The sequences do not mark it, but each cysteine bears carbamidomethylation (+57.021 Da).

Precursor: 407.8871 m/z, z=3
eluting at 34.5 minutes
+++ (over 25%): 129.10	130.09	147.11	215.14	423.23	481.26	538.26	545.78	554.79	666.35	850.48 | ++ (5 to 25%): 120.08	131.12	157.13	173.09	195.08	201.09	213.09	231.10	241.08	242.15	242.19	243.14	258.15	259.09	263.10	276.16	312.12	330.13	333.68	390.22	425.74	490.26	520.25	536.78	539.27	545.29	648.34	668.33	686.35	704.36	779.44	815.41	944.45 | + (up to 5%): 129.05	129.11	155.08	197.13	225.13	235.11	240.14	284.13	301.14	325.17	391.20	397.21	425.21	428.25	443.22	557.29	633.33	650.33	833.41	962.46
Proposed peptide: LQ(+0.98)EALKDFEK
Confidence: high
Elemental formula: C55H88N12O19 | Intensity explained: 83% | Cleavages seen: 9 of 9 | Protein match: Serine/threonine-protein phosphatase 4 regulatory subunit 2 (PPP4R2, Q9NY27) | Organism: Homo sapiens | Observed mass: 1220.639 Da
Ion assignments: {"F immonium": 120.08, "y1-H2O+": 129.10, "y1-NH3+": 130.09, "y1+": 147.11, "EA-CO internal": 173.09, "EA internal": 201.09, "a2+": 215.14, "b2-H2O+": 225.13, "Q(+0.98)E-CO internal": 231.10, "DF-CO internal": 235.11, "Q(+0.98)E-H2O internal": 241.08, "LK internal": 242.19, "b2+": 243.14, "y2-H2O+": 258.15, "Q(+0.98)E internal": 259.09, "DF internal": 263.10, "y2+": 276.16, "Q(+0.98)EA-H2O internal": 312.12, "y5-NH3++": 325.17, "Q(+0.98)EA internal": 330.13, "y5++": 333.68, "y6++": 390.22, "KDF internal": 391.20, "y3+": 423.23, "b4-H2O+": 425.21, "y7++": 425.74, "b4+": 443.22, "y8-H2O++": 481.26, "y8++": 490.26, "y4-H2O+": 520.25, "y4+": 538.26, "b5-NH3+": 539.27, "y9-H2O++": 545.78, "y9++": 554.79, "y5-H2O+": 648.34, "y5+": 666.35, "y6+": 779.44, "y7+": 850.48}

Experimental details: The biological source of the sample is Homo sapiens. The proteins were cleaved with trypsin. Note that fragmentation was by HCD.